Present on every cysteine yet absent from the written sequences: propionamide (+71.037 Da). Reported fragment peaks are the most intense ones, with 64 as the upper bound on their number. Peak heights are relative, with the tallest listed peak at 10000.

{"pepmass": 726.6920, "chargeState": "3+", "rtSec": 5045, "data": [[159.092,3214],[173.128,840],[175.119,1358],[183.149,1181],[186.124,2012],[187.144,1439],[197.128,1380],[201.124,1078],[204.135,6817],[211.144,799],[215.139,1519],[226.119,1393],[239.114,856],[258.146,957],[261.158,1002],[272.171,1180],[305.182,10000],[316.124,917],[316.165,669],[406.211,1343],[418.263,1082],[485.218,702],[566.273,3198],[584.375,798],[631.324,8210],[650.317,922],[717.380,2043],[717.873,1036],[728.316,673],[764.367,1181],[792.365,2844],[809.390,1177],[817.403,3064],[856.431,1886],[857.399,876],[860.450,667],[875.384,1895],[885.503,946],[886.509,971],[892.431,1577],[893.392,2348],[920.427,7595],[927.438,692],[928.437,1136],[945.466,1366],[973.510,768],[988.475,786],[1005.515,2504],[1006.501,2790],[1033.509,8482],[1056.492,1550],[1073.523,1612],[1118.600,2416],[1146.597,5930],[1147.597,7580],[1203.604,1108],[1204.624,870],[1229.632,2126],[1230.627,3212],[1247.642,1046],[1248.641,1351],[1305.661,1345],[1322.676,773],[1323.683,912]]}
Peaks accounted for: y3 (406.211) | y5 (631.324) | y5++ (316.165) | y6 (817.403) | y7 (945.466) | y8 (1073.523) | b2 (215.139) | b8 (893.392) | y2-NH3 (258.146) | y7-NH3 (928.437) | y8-NH3 (1056.492) | b2-H2O (197.128) | b8-H2O (875.384) | b9-H2O (988.475) | a2 (187.144) | int(PQMQ) (485.218) | W immonium (159.092)
Match: ITFTDEGELVQQWPQMQK
Probability correct: 0.90
Not ruled out: none close
Mods: none
Chemical formula: C97H148N24O31S
Error: +3.6 ppm
Intensity explained: 24%
Bond coverage: 7 of 17
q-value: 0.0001
From protein: Probable ATP-dependent RNA helicase DDX10 (DDX10, Q13206)
Residues: 688-705
Neutral mass: 2177.054 Da
Order not fixed by the main ion series: I1-T2, F3-E8, L9-V10, P14-Q15, M16-K18

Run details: The sample originates from Homo sapiens. Digestion of the proteins employed trypsin. Fragmentation was carried out by HCD, with Q Exactive HF as the instrument.